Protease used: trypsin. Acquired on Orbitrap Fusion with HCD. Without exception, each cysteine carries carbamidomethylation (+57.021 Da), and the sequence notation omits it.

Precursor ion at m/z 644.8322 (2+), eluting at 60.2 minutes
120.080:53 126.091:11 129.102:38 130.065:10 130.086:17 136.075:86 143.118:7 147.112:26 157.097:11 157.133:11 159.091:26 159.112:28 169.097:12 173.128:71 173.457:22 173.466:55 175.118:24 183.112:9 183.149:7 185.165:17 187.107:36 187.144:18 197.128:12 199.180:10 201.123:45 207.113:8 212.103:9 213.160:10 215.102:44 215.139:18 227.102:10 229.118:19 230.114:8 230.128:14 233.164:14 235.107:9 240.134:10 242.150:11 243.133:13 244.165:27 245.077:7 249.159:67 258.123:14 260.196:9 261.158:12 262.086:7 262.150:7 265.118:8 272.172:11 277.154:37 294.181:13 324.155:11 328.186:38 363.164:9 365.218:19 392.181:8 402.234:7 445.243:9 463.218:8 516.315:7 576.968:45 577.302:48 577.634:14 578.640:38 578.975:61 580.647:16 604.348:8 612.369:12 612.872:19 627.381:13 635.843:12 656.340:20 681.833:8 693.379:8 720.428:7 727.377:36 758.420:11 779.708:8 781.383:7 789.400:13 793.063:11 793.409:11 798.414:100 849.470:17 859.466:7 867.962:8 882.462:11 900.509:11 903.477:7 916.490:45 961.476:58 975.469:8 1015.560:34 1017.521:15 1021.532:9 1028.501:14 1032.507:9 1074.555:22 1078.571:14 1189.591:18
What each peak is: 798.414: y7 | 136.075: immonium Y | 961.476: y8 | 120.080: immonium F | 215.102: b2 | 328.186: b3 | 129.102: y1-H2O | 277.154: y2-NH3 | 727.377: y6 | 187.107: a2 | 147.112: y1 | 1074.555: y9 | 656.340: y5 | 365.218: y3 | 1189.591: y10 | 130.086: y1-NH3 | 294.181: y2 | 363.164: int. AYQ | 392.181: int. DLY | 463.218: int. DLYA | 781.383: y7-NH3
First choice: VDLYAAYQAFK
ID confidence: high
Modifications: none; Formula: C62H89N13O17; Calculated mass: 1287.6499 Da; Precursor error: -0.1 ppm; Share of listed intensity explained: 34%; Bonds covered: 9 of 10; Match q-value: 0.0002